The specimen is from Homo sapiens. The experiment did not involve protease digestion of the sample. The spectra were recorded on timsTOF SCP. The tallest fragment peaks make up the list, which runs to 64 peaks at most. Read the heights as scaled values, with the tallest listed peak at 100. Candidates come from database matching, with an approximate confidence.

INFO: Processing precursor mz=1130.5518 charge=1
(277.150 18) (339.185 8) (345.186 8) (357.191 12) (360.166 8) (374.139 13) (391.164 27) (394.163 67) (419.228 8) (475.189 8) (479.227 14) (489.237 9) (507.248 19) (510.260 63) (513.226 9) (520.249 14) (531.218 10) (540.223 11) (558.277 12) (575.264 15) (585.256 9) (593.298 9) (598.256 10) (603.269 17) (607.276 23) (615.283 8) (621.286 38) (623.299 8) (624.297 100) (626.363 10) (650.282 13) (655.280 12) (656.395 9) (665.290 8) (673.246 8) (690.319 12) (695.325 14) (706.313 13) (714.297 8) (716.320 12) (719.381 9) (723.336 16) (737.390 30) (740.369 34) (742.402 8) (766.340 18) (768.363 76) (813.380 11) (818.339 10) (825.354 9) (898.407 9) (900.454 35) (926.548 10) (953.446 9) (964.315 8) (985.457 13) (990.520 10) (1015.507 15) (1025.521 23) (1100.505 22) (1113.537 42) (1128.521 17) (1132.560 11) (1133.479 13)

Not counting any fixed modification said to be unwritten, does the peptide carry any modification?
No, there is none to report.

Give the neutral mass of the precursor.
It is 1129.545 Da, since (m/z − 1.00728) × 1 gives that value.

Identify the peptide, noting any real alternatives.
TEYLNFEKS
How sure: 99%

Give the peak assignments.
391.16 internal NFE, 394.16 b3, 489.24 b4-H2O, 507.25 b4, 510.26 y4, 520.25 internal EYLN, 593.30 a5, 607.28 y5-NH3, 621.29 b5, 624.30 y5, 719.38 y6-H2O, 737.39 y6, 740.37 a6, 768.36 b6, 900.45 y7

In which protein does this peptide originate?
Epithelial splicing regulatory protein 1 (ESRP1, Q6NXG1), residues 162 to 170.

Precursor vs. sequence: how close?
Calc. m/z 1130.5364, error +13.6 ppm.

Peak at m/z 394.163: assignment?
You are looking at b3 at m/z 394.163, which corresponds to the first 3 residues (TEY), charge 1+.

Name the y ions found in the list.
y4, y5, y6 and y7.